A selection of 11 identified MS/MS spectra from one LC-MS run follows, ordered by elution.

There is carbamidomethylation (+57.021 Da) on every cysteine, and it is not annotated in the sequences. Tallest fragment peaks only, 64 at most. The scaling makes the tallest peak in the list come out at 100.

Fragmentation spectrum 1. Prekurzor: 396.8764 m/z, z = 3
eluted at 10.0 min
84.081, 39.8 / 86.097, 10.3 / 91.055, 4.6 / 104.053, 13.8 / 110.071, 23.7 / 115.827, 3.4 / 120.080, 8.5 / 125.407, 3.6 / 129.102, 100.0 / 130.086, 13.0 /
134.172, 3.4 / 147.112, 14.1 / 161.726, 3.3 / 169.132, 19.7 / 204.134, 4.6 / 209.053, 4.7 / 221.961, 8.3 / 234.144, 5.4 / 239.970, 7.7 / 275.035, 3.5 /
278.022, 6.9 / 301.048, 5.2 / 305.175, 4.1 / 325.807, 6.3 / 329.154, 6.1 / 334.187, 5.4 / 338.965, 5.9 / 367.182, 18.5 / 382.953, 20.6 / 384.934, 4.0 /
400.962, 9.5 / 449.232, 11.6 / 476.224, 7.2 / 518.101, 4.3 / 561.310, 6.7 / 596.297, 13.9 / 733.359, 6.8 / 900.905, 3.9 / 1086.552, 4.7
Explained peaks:
y1 +K 147.11
y2 +S 234.14
y5 +AGS 449.23
y6 +F 596.30
y7 +H 733.36
y7++ 367.18
y1-H2O 129.10
y1-NH3 130.09
PVH internal 334.19
immonium K-NH3 84.08
immonium M 104.05
immonium H 110.07
immonium F 120.08
Candidate: MKPVHFAGSSK
Estimated confidence: confident
Modified residues: none; Chemical formula: C53H85N15O14S; Precursor error: -4.0 ppm; Cleavages seen: 5 of 10; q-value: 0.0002; Protein match: Phage-related protein (NITMOv2_4365, A0A0K2GIH4); Order not shown by the fragments: M1-V4, A7-S9

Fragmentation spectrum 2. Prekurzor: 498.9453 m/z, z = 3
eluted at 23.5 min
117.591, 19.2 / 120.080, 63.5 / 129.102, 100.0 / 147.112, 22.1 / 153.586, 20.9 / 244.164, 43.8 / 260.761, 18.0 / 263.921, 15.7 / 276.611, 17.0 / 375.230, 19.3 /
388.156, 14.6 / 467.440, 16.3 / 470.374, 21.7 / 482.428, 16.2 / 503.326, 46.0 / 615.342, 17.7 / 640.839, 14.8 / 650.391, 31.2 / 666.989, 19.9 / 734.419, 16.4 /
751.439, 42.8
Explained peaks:
y1 +K 147.11
y4 +TVR 503.33
y5 +F 650.39
y6 +T 751.44
b6 615.34
y1-H2O 129.10
y6-NH3 734.42
immonium F 120.08
Candidate: KGTLNTETFTVRK
Estimated confidence: probable
Modified residues: none; Chemical formula: C65H111N19O21; Precursor error: -4.1 ppm; Cleavages seen: 5 of 12; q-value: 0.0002; Protein match: Large ribosomal subunit protein bL19 (rplS, A0A0K2GG95); Order not shown by the fragments: K1-T6, T10-R12

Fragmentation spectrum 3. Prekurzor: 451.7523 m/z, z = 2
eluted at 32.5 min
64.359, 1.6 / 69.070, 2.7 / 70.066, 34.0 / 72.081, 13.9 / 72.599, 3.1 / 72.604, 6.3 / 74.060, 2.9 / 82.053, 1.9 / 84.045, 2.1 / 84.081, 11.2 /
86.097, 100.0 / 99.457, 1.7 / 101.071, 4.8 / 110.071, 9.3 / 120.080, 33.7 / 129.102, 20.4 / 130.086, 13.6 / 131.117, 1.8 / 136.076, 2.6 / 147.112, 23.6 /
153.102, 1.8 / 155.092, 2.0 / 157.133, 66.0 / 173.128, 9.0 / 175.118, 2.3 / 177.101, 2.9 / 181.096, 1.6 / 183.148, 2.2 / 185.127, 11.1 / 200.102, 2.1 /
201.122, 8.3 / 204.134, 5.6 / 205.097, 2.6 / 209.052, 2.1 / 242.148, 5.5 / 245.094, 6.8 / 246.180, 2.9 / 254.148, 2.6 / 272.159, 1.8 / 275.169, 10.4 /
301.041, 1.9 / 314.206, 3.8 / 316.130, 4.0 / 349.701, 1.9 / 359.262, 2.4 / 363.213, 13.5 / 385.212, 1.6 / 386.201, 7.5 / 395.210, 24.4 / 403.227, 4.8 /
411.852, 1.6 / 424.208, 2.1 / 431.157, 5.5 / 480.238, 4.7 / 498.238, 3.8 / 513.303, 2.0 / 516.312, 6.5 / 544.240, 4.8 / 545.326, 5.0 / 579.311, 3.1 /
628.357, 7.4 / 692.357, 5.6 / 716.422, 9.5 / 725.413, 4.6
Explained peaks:
y1 +K 147.11
y2 +V 246.18
y3 +L 359.26
y5 +AD 545.33
y6 +M[+15.9949] 692.36
y7++ +P 395.21
b5 544.24
y1-H2O 129.10
y1-NH3 130.09
y7-CH4SO 725.41
y7-CH4SO++ 363.21
y7-H2O++ 386.20
a2 183.15
PM[+15.9949] internal 245.09
PM[+15.9949]A internal 316.13
PM[+15.9949]AD internal 431.16
immonium P 70.07
immonium V 72.08
immonium K-NH3 84.08
immonium L/I 86.10
Candidate: LPM[+15.9949]ADLVK
Estimated confidence: confident
Modified residues: oxidation on M3; Chemical formula: C40H71N9O12S; Precursor error: -4.7 ppm; Cleavages seen: 6 of 7; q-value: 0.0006; Protein match: Trigger factor (tig, A0A0K2G6S9); Order not shown by the fragments: A4-D5
Likely interfering peptide: AISLIQAGK/2 at m/z 450.78, with b2 185.13, y2 204.13, b3 272.16, y3 275.17, y4 403.23, y5 516.31, y7 716.42

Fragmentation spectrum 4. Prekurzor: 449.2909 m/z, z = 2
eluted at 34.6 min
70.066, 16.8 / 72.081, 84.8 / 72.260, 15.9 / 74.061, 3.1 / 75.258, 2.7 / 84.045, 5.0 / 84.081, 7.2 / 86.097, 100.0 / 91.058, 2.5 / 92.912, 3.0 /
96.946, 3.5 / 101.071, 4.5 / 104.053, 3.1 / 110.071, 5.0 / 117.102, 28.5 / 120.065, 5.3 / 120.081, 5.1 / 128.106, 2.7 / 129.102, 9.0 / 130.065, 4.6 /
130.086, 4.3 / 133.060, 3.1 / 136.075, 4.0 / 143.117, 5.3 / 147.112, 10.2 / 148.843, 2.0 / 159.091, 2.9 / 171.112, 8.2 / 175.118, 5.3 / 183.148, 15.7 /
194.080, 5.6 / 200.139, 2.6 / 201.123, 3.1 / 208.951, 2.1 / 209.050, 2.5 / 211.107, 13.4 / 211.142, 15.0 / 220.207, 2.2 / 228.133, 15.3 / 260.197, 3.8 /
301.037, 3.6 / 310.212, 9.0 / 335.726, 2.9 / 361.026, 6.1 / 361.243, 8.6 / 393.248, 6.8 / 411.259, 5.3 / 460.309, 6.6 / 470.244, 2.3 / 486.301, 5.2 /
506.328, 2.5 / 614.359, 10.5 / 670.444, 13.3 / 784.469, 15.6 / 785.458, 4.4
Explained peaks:
y1 +K 147.11
y2 +L 260.20
y3 +T 361.24
y4 +V 460.31
y6 +PI 670.44
y6++ 335.73
b2 +VQ 228.13
y1-H2O 129.10
y1-NH3 130.09
b2-NH3 211.11
a2 200.14
PI-CO internal 183.15
VT internal 201.12
PI internal 211.14
PIV internal 310.21
PIVT internal 411.26
immonium P 70.07
immonium V 72.08
immonium T 74.06
immonium Q-NH3 84.05
immonium K-NH3 84.08
immonium L/I 86.10
immonium Q 101.07
Candidate: VQPIVTLK
Estimated confidence: confident
Modified residues: none; Chemical formula: C42H76N10O11; Precursor error: -2.5 ppm; Cleavages seen: 5 of 7; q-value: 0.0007; Protein match: SHOCT domain-containing protein (NITMOv2_0796, A0A0K2G8D0); Order not shown by the fragments: V1-Q2, P3-I4

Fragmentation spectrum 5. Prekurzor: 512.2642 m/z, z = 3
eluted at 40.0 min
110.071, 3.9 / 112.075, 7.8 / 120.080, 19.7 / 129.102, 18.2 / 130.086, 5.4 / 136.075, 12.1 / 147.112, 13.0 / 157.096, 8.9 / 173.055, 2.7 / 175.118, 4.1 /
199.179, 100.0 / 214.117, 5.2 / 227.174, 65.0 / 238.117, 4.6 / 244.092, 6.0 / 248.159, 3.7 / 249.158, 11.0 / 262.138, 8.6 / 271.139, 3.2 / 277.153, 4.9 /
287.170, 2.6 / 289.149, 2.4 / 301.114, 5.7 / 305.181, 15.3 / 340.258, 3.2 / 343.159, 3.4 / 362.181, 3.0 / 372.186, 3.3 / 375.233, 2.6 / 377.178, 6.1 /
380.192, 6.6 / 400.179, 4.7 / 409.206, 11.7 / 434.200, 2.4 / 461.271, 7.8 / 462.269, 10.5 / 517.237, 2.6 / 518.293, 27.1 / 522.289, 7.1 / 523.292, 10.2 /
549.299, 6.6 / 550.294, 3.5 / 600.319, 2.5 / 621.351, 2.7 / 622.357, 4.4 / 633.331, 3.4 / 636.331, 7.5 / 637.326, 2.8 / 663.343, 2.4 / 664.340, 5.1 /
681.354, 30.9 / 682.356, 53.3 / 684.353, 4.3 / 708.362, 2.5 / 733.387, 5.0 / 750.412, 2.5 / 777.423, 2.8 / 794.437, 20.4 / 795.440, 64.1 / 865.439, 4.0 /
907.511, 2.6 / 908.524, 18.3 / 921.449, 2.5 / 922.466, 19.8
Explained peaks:
y1 +R 175.12
y3 +TV 375.23
y4 +S 462.27
y5 +S 549.30
y6 +S 636.33
b3 +EIH 380.19
b5 +VA 550.29
b3-H2O 362.18
b6-H2O 633.33
immonium H 110.07
immonium F 120.08
Candidate: EIHVATFTSSSTVR
Estimated confidence: probable
Modified residues: none; Chemical formula: C66H107N19O23; Precursor error: -5.2 ppm; Cleavages seen: 7 of 13; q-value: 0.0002; Protein match: uroporphyrinogen-III C-methyltransferase (hemD, A0A0K2GBE6); Order not shown by the fragments: E1-H3, V4-A5, T6-T8, T12-V13

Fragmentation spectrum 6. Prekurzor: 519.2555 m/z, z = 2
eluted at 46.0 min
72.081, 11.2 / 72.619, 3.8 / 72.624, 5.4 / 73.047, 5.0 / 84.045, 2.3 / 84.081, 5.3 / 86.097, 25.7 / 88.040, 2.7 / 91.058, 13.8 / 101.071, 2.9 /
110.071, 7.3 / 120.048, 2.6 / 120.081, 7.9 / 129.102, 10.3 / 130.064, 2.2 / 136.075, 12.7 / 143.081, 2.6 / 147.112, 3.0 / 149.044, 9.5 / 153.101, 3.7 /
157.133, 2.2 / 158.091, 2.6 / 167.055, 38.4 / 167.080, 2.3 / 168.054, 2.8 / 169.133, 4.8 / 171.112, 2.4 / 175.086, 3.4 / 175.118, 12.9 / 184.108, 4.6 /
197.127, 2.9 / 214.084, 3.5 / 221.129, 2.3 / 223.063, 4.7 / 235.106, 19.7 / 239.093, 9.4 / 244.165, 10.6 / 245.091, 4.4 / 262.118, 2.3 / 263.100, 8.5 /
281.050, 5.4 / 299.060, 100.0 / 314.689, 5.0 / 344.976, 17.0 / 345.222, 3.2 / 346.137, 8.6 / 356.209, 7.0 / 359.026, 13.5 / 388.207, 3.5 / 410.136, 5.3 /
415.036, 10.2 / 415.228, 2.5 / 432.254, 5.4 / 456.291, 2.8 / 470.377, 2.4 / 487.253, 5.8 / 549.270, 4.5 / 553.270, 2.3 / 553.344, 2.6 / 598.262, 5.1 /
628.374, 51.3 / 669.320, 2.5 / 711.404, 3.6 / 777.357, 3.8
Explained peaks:
y1 +R 175.12
y3 +GL 345.22
y4 +S 432.25
y6 +PV 628.37
y6++ 314.69
y7++ +M[+15.9949] 388.21
b2 +DF 263.10
b3 +M[+15.9949] 410.14
y1-NH3 158.09
y4-NH3 415.23
y7-CH4SO++ 356.21
b2-H2O 245.09
b3-CH4SO 346.14
a1 88.04
a2 235.11
parent-CH4SO++ 487.25
immonium V 72.08
immonium L/I 86.10
immonium F 120.08
Candidate: DFM[+15.9949]PVSGLR
Estimated confidence: confident
Modified residues: oxidation on M3; Chemical formula: C45H72N12O14S; Precursor error: -4.5 ppm; Cleavages seen: 5 of 8; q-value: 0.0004; Protein match: Lipoprotein (NITMOv2_1951, A0A0K2GBP1); Order not shown by the fragments: D1-F2, P4-V5, G7-L8

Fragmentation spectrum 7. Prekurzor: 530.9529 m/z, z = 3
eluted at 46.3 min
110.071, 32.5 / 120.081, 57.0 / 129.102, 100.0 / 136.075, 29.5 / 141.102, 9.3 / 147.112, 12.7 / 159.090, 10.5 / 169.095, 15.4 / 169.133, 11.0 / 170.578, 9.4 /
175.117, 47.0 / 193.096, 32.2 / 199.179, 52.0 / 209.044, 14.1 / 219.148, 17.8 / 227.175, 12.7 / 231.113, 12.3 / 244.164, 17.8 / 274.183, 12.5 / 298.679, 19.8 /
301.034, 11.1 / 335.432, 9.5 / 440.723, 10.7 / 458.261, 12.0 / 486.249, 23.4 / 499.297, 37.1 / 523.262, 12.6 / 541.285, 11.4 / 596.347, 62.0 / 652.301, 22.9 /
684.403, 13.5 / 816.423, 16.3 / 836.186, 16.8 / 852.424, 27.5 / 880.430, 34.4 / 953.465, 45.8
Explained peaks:
y1 +R 175.12
y4 +FNS 523.26
y5 +E 652.30
y7 +TV 852.42
y8 +T 953.47
y9++ +K 541.29
b2 +IL 227.18
a2 199.18
immonium F 120.08
Candidate: ILDPAKTTVEFNSR
Estimated confidence: confident
Modified residues: none; Chemical formula: C70H115N19O23; Precursor error: -2.8 ppm; Cleavages seen: 7 of 13; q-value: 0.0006; Protein match: Tyrosine--tRNA ligase (tyrS, A0A0K2GCB0); Order not shown by the fragments: D3-A5, T8-V9, F11-S13

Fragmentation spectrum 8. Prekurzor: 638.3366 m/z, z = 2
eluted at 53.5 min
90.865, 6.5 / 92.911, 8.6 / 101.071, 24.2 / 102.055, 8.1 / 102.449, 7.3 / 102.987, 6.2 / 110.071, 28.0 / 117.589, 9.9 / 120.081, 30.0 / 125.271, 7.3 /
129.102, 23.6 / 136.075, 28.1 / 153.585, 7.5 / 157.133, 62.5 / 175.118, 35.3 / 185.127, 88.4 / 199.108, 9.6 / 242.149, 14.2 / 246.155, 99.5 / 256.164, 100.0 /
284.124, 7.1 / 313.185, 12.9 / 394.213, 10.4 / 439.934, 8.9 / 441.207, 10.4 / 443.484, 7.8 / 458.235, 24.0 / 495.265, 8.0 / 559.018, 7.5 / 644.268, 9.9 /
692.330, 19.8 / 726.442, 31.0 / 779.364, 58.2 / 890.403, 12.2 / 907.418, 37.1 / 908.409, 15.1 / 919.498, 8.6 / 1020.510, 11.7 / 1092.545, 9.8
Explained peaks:
y1 +R 175.12
y2 +A 246.16
y4 +PD 458.24
y6 +SF 692.33
y7 +S 779.36
y8 +Q 907.42
y9 +L 1020.51
b2 +AL 185.13
b3 +A 256.16
y4-NH3 441.21
y8-NH3 890.40
a2 157.13
LQ internal 242.15
PDA internal 284.12
ALQ internal 313.19
immonium Q 101.07
immonium F 120.08
Candidate: ALALQSSFPDAR
Estimated confidence: confident
Modified residues: none; Chemical formula: C56H90N16O18; Precursor error: -2.5 ppm; Cleavages seen: 8 of 11; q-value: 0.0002; Protein match: Uncharacterized protein (NITMOv2_0793, A0A0K2G8E1); Order not shown by the fragments: A1-L2, S7-F8, P9-D10

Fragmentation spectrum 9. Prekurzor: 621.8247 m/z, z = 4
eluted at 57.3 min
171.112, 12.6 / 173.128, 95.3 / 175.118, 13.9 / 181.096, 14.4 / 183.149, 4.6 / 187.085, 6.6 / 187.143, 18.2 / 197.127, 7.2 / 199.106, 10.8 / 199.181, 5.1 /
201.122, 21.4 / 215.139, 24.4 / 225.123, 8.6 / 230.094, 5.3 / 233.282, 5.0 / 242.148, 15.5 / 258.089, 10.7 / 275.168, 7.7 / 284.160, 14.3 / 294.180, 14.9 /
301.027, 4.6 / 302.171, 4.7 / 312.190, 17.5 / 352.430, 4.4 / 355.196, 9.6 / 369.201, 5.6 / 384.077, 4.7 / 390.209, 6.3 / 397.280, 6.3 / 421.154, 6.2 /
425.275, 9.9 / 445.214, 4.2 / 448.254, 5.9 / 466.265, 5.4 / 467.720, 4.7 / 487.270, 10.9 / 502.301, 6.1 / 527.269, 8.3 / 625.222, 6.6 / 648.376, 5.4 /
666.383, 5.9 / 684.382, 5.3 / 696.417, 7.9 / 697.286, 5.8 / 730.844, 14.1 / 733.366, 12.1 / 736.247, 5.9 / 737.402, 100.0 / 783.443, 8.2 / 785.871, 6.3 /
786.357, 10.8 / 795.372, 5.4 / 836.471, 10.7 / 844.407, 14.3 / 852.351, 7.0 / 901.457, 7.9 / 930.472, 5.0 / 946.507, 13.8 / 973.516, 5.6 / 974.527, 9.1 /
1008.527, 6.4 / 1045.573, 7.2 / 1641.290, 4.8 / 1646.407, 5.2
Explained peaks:
y1 +R 175.12
y3 +QS 390.21
y4 +H 527.27
y6 +PL 737.40
y6++ 369.20
y7 +V 836.47
y8 +H 973.52
y8++ 487.27
y13++ 730.84
y15++ +VQ 844.41
b2 +SI 201.12
b3 +T 302.17
b7 684.38
y14-H2O++ 785.87
y14-NH3++ 786.36
b3-H2O 284.16
b4-H2O 355.20
b7-H2O 666.38
a2 173.13
PT-CO internal 171.11
PT-H2O internal 181.10
IT-CO internal 187.14
VP internal 197.13
PT internal 199.11
IT internal 215.14
PTL-H2O internal 294.18
PTL internal 312.19
PTLI internal 425.28
Candidate: SITAPTLIVQGDADEHVPLHQSR
Estimated confidence: confident
Modified residues: none; Chemical formula: C107H174N32O36; Precursor error: -2.9 ppm; Cleavages seen: 11 of 22; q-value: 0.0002; Protein match: Peptidase S9 prolyl oligopeptidase catalytic domain-containing protein (NITMOv2_1083, A0A0K2G9I1); Order not shown by the fragments: S1-I2, A4-L7, V9-Q10, G11-E15, P18-L19, Q21-S22

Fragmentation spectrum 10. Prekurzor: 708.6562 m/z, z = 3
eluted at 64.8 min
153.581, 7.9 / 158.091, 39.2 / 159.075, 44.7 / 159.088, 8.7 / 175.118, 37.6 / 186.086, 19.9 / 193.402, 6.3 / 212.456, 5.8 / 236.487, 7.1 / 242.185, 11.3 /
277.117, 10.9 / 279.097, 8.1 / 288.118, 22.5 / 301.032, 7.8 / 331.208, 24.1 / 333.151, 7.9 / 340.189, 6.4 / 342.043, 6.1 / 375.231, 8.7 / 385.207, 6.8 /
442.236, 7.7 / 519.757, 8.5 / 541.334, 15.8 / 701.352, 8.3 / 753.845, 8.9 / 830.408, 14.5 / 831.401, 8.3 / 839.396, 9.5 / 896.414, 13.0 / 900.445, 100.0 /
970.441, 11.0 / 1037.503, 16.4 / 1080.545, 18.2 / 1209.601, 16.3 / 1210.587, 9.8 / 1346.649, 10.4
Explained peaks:
y1 +R 175.12
y3 +SL 375.23
y5 +YY 701.35
y6 +E 830.41
y8 +HL 1080.55
y9 +E 1209.60
y10 +H 1346.65
y11++ +C 753.85
y14++ +DGI 896.41
b2 +NA 186.09
b3 +F 333.15
a2 158.09
Candidate: NAFDGICHEHLEYYSLR
Estimated confidence: confident
Modified residues: only the fixed ones; Chemical formula: C94H134N26O29S; Precursor error: -3.0 ppm; Cleavages seen: 10 of 16; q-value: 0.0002; Protein match: C-methyltransferase (NITMOv2_3502, A0A0K2GGB2); Order not shown by the fragments: N1-A2, D4-I6, H10-L11, S15-L16

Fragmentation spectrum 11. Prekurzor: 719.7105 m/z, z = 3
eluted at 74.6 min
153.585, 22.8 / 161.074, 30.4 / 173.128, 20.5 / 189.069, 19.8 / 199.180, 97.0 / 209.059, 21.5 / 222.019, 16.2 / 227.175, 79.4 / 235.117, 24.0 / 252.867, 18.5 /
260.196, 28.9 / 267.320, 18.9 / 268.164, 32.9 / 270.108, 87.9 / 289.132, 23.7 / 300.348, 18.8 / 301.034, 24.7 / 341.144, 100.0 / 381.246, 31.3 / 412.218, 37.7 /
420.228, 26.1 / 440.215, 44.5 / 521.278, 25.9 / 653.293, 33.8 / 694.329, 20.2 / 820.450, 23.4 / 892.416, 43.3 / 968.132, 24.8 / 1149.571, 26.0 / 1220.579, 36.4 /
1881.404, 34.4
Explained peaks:
y2 +KL 260.20
y3 +C 420.23
y4 +T 521.28
y7 +EQN 892.42
y10 +GTV 1149.57
y11 +A 1220.58
b2 +IL 227.18
b4-H2O 381.25
b9-H2O 820.45
a2 199.18
PGD internal 270.11
PGDA internal 341.14
PGDAV internal 440.22
Candidate: ILATVPGDAVAGTVEQNTCKL
Estimated confidence: probable
Modified residues: only the fixed ones; Chemical formula: C92H157N25O32S; Precursor error: -2.3 ppm; Cleavages seen: 7 of 20; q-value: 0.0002; Protein match: Putative Leu/Ile/Val-binding protein, periplasmic-binding component of ABC transport system (NITMOv2_0197, A0A0K2G7P8); Order not shown by the fragments: A3-V10, G12-V14, E15-N17, K20-L21

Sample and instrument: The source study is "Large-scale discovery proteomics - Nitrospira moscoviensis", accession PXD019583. The sample material stems from Nitrospira moscoviensis. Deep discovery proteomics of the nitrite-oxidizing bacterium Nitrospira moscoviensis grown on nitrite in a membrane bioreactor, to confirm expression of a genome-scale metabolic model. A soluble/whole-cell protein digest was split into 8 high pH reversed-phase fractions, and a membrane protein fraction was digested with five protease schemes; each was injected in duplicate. The protein sample was treated with trypsin for digestion. Acquisition instrument: Q Exactive.